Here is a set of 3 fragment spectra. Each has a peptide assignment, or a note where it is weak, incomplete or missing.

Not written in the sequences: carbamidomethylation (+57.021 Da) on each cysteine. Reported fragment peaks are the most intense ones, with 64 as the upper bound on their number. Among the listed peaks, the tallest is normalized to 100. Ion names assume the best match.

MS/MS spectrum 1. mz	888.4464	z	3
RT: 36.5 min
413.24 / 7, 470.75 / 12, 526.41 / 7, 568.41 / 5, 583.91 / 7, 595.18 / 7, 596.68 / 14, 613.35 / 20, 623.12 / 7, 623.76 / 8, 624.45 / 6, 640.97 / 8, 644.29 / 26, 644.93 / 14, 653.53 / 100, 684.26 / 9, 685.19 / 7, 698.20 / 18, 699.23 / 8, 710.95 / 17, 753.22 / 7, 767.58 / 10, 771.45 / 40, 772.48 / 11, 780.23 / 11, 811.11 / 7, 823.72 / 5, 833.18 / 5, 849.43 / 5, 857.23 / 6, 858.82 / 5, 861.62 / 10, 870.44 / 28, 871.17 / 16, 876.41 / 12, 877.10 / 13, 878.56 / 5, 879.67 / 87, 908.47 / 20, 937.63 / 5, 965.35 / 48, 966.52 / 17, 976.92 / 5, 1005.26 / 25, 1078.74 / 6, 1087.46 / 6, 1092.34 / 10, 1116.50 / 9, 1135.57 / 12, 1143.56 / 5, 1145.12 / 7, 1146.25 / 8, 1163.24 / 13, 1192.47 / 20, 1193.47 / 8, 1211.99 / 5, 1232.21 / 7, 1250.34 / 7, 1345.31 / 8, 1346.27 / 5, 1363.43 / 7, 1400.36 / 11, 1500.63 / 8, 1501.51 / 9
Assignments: 413.24 [y3+]; 526.41 [y4+]; 568.41 [y11++]; 596.68 [y12++]; 613.35 [y5+]; 644.29 [y13-H2O++]; 653.53 [y13++]; 684.26 [y6+]; 710.95 [y14++]; 767.58 [y15++]; 771.45 [y7+]; 772.48 [y7+ isotope]; 833.18 [y16++]; 871.17 [b7+]; 878.56 [b16++]; 908.47 [y8+]; 965.35 [y9+]; 966.52 [y9+ isotope]; 1078.74 [y10+]; 1135.57 [y11+]; 1192.47 [y12+]; 1193.47 [y12+ isotope]
Peptide call: HGFQLCKQMLDLGGLGHSASLHTR
Estimated probability: 0.99
Other candidates: -
Modified residues: only the fixed ones; Source protein: Aldehyde-alcohol dehydrogenase (C8U37_1337, A0A2T5I843)

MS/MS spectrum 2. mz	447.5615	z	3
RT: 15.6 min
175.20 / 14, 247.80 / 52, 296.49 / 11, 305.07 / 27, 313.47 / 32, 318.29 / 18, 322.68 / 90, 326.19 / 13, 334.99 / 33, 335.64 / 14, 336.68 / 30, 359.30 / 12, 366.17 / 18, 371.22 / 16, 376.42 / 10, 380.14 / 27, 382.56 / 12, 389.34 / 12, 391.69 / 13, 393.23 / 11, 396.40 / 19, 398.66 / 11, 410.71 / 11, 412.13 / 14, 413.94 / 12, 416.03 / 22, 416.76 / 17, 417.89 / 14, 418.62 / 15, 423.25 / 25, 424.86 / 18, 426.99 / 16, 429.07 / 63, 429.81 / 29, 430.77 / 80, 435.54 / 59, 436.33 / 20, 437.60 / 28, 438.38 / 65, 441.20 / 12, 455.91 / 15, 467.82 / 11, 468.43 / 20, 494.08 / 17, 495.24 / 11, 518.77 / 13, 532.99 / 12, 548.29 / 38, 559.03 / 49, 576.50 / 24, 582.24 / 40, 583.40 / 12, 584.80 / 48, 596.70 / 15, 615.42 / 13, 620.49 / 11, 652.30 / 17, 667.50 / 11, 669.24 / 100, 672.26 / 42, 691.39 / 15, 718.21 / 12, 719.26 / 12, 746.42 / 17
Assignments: 305.07 [y3+]; 334.99 [y6++]; 336.68 [b6++]; 380.14 [b7++]; 391.69 [y7++]; 412.13 [b4-H2O+]; 518.77 [b9++]; 582.24 [y5+]; 583.40 [y5+ isotope]; 584.80 [y10++]; 620.49 [y11++]; 669.24 [y6+]; 672.26 [b6+]
Peptide call: TAKEEISNYTGK
Estimated probability: 0.99
Other candidates: -
Modified residues: none; Source protein: Aldehyde-alcohol dehydrogenase (C8U37_1337, A0A2T5I843)

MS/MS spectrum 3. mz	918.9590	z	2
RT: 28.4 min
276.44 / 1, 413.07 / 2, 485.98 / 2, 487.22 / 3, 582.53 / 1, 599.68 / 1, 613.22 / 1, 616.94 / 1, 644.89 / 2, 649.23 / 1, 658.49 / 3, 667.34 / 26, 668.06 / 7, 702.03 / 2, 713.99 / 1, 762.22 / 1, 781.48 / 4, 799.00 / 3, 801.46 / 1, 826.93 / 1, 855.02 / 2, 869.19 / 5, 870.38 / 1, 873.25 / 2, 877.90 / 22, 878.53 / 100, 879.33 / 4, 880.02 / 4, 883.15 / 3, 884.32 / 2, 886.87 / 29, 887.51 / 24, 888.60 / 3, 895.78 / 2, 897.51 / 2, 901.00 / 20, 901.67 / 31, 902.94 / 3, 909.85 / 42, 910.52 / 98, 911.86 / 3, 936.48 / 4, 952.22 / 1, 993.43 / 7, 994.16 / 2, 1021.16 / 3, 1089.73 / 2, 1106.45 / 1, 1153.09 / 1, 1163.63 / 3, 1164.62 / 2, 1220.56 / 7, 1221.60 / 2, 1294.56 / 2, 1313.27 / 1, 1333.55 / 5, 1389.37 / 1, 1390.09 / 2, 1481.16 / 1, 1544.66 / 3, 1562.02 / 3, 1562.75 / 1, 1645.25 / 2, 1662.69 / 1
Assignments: 413.07 [y3+]; 487.22 [b4-NH3+]; 658.49 [y13-H2O++]; 667.34 [y6-NH3+ or y13++]; 901.67 [b9+]; 909.85 [prec-H2O++]; 936.48 [y8+]; 993.43 [y9+]; 1163.63 [y11+]; 1164.62 [y11+ isotope]; 1220.56 [y12+]; 1221.60 [y12+ isotope]; 1333.55 [y13+]
Peptide call: QM(+15.99)LDLGGLGHS(+27.99)ASLHTR
Estimated probability: 0.75
Other candidates: QM(+15.99)LDLGGLGHSAS(+27.99)LHTR, 0.10; something unlisted, 0.15
The peaks do not settle the modification site.
Source protein: Aldehyde-alcohol dehydrogenase (C8U37_1337, A0A2T5I843)

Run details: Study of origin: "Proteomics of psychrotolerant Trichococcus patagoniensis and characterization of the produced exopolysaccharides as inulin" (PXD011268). The sample material stems from Trichococcus patagoniensis. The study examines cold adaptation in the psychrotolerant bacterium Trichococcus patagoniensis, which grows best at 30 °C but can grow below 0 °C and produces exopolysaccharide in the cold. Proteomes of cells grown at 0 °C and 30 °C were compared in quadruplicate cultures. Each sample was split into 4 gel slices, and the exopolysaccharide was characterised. The protein sample was treated with trypsin for digestion. Measured on LTQ Orbitrap (CID). Fragments were measured at unit resolution, so match them within 0.5 m/z.